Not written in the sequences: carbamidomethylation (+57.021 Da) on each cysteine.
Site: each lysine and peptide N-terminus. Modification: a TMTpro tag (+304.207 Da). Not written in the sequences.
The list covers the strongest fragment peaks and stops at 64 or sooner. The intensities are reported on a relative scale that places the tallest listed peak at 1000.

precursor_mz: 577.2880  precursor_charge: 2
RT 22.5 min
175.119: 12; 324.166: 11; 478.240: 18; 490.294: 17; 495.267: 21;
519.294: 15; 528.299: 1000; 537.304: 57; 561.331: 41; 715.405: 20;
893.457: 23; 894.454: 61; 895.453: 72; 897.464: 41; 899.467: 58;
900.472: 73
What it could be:
* GQAPGPS(+79.97)R (confidence 99%)
Molecular formula: C39[13C]7H78N13[15N]2O17P
Calculated monoisotopic mass: 1152.5613 Da
Explained intensity: 72%
Source protein: Ubiquitin carboxyl-terminal hydrolase 2 (USP2, O75604)
Residues: 242-249
Protein's organism: Homo sapiens
Fragment matches:
175.119: 12 <y1>; 324.166: 11 <unassigned>; 478.240: 18 <unassigned>; 490.294: 17 <b2>; 495.267: 21 <y5-H3PO4>;
519.294: 15 <unassigned>; 528.299: 1000 <p-H3PO4²⁺>; 537.304: 57 <unassigned>; 561.331: 41 <b3>; 715.405: 20 <b5>;
893.457: 23 <unassigned>; 894.454: 61 <unassigned>; 895.453: 72 <unassigned>; 897.464: 41 <unassigned>; 899.467: 58 <unassigned>;
900.472: 73 <unassigned>

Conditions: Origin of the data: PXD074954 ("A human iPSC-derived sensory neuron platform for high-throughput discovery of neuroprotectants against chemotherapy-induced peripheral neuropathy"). Species sampled: Homo sapiens. Sample details: run type: fraction series; extract: Fe-NTA phosphopeptide enrichment; fraction: 9. For digestion, trypsin was used. Acquired on Orbitrap Ascend with HCD.